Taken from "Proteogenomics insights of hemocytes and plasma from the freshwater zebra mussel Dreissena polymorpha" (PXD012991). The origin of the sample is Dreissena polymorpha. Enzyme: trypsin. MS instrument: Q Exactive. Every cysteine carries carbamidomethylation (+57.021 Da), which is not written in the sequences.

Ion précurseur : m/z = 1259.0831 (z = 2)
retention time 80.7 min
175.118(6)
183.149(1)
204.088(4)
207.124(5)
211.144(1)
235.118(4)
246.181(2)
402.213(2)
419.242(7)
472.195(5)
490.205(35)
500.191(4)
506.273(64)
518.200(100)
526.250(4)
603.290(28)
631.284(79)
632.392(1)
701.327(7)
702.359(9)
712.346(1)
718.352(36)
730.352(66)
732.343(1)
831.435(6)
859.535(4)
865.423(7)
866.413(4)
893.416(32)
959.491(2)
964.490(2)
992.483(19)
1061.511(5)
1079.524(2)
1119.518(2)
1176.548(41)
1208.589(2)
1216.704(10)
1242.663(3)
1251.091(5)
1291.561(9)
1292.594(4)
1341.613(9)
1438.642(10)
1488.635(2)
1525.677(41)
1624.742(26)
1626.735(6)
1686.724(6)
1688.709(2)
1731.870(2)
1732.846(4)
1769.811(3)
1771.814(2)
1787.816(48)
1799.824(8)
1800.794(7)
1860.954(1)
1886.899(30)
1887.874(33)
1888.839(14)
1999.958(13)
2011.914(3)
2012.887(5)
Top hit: EN(-17.03)GPHLVYVSFDGCQIPDSPFR (confidence 70%)
Precursor neutral mass: 2516.152 Da
Fragment ions: y1 175.118; internal IP-CO 183.149; internal PH-CO 207.124; internal IP 211.144; internal PH 235.118; y3-NH3 402.213; y3 419.242; a5 490.205; b5-H2O 500.191; y4 506.273; b5 518.200; y5-H2O 603.290; b6 631.284; y6-NH3 701.327; a7 702.359; b7-H2O 712.346; y6 718.352; b7 730.352; y7 831.435; a8 865.423; b8 893.416; y8 959.491; a9 964.490; b9 992.483; b10-H2O 1061.511; b10 1079.524; y9 1119.518; y10 1176.548; b12 1341.613; y12 1438.642; y13 1525.677; y14 1624.742; b15 1686.724; y15-H2O 1769.811; y15 1787.816; y17 1999.958